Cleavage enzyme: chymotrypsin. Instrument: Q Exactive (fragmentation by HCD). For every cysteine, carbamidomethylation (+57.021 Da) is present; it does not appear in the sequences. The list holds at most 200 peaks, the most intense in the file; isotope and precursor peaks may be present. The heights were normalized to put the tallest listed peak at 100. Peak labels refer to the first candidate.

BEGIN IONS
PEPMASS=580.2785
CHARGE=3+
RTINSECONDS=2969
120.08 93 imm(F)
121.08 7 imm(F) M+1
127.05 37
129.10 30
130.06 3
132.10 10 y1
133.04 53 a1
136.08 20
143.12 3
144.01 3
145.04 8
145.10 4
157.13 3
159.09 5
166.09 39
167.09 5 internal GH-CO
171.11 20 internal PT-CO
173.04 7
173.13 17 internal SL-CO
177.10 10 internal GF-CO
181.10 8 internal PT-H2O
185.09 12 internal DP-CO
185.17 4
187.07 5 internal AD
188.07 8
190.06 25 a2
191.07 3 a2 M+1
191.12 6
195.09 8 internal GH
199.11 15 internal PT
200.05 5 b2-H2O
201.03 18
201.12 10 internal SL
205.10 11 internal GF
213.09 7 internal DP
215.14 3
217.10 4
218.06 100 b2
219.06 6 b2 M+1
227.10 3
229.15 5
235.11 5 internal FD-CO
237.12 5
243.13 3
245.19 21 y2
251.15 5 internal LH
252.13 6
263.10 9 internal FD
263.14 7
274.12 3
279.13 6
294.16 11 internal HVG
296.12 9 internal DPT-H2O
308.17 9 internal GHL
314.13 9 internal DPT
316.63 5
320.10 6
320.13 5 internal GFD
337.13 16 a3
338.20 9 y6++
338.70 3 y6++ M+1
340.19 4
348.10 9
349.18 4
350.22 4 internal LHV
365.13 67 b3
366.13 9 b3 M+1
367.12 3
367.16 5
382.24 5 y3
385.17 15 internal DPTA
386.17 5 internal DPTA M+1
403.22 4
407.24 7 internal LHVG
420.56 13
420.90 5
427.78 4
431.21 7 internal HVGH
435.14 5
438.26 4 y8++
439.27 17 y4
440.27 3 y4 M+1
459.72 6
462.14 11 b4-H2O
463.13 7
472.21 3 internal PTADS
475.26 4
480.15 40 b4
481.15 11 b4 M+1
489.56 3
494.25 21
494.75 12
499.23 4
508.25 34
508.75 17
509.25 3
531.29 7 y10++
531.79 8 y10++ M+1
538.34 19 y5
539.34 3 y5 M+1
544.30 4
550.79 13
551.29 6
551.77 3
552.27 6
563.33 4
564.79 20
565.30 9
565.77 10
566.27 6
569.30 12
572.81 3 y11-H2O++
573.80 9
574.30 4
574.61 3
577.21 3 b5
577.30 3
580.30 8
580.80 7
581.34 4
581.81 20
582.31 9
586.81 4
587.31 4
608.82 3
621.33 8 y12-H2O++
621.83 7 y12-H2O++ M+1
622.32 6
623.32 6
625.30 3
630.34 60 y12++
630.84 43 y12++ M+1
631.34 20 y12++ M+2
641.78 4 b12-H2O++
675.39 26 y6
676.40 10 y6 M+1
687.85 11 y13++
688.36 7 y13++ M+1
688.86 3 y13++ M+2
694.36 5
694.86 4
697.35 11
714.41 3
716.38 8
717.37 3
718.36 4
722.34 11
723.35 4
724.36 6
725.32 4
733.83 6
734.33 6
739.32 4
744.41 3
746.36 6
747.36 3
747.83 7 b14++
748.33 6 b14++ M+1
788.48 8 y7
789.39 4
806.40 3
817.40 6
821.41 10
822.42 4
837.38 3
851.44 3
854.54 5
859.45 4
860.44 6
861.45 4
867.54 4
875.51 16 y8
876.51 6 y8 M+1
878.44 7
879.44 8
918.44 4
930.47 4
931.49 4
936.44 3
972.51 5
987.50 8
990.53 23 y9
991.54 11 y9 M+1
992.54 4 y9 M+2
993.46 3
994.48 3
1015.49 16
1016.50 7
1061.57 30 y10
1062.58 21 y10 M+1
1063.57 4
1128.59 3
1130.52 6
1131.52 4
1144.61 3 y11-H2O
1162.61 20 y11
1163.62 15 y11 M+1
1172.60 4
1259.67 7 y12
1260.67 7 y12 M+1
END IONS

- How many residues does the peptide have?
  The peptide is 16 residues long.

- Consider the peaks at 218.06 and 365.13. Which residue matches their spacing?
  It works out to 147.07, which fits phenylalanine (F) (residue mass 147.07).

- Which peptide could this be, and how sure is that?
  CGFDPTADSLHVGHLL
P(correct): 0.99
Lower-ranked matches: n/a

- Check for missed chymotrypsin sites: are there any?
  Yes: after F3, L10 and L15 (3 in all).